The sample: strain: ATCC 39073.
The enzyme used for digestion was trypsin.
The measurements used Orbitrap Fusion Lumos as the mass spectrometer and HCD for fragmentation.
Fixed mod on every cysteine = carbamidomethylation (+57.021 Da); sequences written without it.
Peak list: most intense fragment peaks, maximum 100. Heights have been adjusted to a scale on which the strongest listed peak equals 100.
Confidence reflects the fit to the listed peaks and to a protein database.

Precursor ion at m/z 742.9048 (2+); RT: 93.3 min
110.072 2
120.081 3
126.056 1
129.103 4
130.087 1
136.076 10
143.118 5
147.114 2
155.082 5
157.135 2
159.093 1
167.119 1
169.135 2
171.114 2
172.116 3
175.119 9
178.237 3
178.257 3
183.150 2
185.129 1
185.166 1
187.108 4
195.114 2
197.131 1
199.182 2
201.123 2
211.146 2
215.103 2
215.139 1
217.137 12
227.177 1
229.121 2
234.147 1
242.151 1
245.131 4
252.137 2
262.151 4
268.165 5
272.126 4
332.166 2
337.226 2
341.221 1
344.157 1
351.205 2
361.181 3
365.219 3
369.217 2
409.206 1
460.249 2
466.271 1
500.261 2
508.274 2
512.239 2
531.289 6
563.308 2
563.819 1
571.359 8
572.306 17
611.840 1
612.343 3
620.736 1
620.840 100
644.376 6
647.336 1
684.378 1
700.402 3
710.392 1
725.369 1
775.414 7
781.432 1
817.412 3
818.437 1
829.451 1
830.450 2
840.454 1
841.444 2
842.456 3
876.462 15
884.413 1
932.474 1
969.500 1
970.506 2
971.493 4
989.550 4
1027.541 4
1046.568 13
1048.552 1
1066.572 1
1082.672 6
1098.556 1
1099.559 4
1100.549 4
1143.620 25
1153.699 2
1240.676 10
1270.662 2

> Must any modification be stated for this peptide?
No modifications to list.

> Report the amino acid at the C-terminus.
The residue is arginine (R).

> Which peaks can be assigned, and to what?
175.119  y1 +R
361.181  y3 +GE
460.249  y4 +V
531.289  y5 +A
644.376  y6 +L
775.414  y7 +M
876.462  y8 +T
989.550  y9 +L
1046.568  y10 +G
1143.620  y11 +P
572.306  y11 2+
1240.676  y12 +P
620.840  y12 2+
245.131  b2 +ML
710.392  b7
344.157  y3-NH3
563.308  y11-H2O 2+
611.840  y12-H2O 2+
217.137  a2
143.118  int GL-CO
155.082  int PG
157.135  int LA-CO
167.119  int PP-CO
171.114  int GL
183.150  int LP-CO
185.129  int LA
195.114  int PP
211.146  int LP
215.139  int LT
252.137  int PPG
268.165  int PGL
341.221  int LAVG
365.219  int LPPG
369.217  int PGLT

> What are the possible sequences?
MLPPGLTMLAVGER, firm, 99%

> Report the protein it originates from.
Tritium exchange subunit (Moth_0019, Q2RMI0), residues 196 to 209 (other genes whose proteins hold it: 2).

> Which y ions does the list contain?
y1, y3, y4, y5, y6, y7, y8, y9, y10, y11 and y12.

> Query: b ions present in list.
b2 and b7.

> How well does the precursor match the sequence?
That is an error of +4.0 ppm, since the calculated m/z is 742.9018.